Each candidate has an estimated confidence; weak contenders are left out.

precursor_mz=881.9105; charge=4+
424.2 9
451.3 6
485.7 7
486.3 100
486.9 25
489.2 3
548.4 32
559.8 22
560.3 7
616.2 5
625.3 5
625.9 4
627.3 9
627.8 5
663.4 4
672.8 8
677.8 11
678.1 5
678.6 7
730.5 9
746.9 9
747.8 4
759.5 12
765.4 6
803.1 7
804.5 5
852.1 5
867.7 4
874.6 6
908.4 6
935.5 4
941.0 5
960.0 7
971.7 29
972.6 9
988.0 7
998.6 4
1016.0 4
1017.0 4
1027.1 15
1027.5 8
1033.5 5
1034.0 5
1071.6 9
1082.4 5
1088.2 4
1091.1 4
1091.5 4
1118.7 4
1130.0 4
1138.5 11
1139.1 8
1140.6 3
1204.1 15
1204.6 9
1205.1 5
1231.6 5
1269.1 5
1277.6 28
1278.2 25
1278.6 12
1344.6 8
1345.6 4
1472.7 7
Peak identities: [(451.3, "y(1)"), (548.4, "y(2)"), (663.4, "y(3)"), (874.6, "y(5)"), (971.7, "y(6)"), (1118.7, "y(7)"), (559.8, "y(7)^2"), (730.5, "y(10)^2"), (941.0, "y(13)^2"), (998.6, "y(14)^2"), (1027.1, "y(15)^2"), (1091.1, "y(16)^2"), (908.4, "b(5)"), (1071.6, "b(6)"), (1231.6, "b(7)"), (1344.6, "b(8)"), (1472.7, "b(9)"), (960.0, "b(13)^2"), (1033.5, "b(14)^2"), (1204.1, "b(17)^2"), (1277.6, "b(18)^2"), (759.5, "y(4)-H2O"), (486.3, "y(6)^2 or b(2)-H2O"), (1138.5, "b(16)^2 or y(17)-H2O^2"), (972.6, "y(6) M+1"), (1345.6, "b(8) M+1")]
Best candidate: [TMTpro]-AQC[Carbamidomethyl]DEYC[Carbamidomethyl]IQGDNC[Carbamidomethyl]FPIMFPPNDPK[TMTpro], 99%
Modified residues: a TMTpro tag on the N-terminus, carbamidomethylation on C3, carbamidomethylation on C7, carbamidomethylation on C13 and a TMTpro tag on K24
Elemental formula: C141[13C]14H232N34[15N]4O47S4
Calculated monoisotopic mass: 3523.6166 Da
Mass error: -1.1 ppm
Share of listed intensity explained: 58%
Measured neutral mass: 3523.613 Da

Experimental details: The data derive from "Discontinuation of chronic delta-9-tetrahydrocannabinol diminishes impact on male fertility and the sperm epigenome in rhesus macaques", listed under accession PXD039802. Organism of origin: Macaca mulatta. Adult male rhesus macaques consumed daily THC edibles with stepwise dose increases, then stopped THC; each animal served as its own control. Seminal fluid was sampled before THC, at moderate and heavy THC doses, and after discontinuation, and compared by TMT quantitative proteomics. Proteins were subjected to digestion with trypsin. Spectra from Orbitrap Fusion. Expect fragment mass errors of up to 0.5 m/z.